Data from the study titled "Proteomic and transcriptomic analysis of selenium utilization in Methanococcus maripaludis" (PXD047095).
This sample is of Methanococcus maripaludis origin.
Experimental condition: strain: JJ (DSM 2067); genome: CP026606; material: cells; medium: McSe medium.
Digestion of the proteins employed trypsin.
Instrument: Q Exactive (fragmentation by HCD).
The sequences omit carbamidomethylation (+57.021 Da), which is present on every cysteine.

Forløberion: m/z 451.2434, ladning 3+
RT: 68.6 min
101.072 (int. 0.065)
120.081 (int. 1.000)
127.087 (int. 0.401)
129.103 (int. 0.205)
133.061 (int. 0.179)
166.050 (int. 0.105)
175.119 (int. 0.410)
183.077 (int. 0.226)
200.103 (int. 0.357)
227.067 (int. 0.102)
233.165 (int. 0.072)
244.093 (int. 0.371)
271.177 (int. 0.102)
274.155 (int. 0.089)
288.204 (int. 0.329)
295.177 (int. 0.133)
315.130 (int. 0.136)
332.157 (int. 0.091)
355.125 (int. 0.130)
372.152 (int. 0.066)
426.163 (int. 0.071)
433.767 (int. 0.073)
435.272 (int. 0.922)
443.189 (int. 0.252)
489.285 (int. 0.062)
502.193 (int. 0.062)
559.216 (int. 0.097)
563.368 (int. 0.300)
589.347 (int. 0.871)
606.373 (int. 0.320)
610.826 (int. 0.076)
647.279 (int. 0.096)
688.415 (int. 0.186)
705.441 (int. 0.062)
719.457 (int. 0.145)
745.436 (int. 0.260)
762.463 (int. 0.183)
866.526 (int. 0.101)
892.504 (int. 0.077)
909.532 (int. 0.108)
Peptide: AQDQFGVK(carb)FIR
Est. probability: 0.90
Modifications: carbamylation on K8
Theoretical neutral mass: 1350.7044 Da
Mass error: +2.9 ppm
Intensity explained: 74%
Backbone bonds with an ion: 9 of 10
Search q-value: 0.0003
Protein match: H(2)/formate:CoB-CoM heterodisulfide,ferredoxin reductase subunit A (hdrA, Q6LWL2)
Protein positions: 444-454
Assignments: {"101.072": "immonium Q", "120.081": "immonium F", "175.119": "y1", "183.077": "b2-NH3", "200.103": "b2", "244.093": "internal-QD", "271.177": "y2-NH3", "288.204": "y2", "295.177": "y4-NH3^2", "315.130": "b3", "372.152": "internal-QDQ", "426.163": "b4-NH3", "435.272": "y3", "443.189": "b4", "589.347": "y4-NH3", "606.373": "y4", "647.279": "b6", "688.415": "y5-NH3", "705.441": "y5", "745.436": "y6-NH3", "762.463": "y6", "892.504": "y7-NH3", "909.532": "y7"}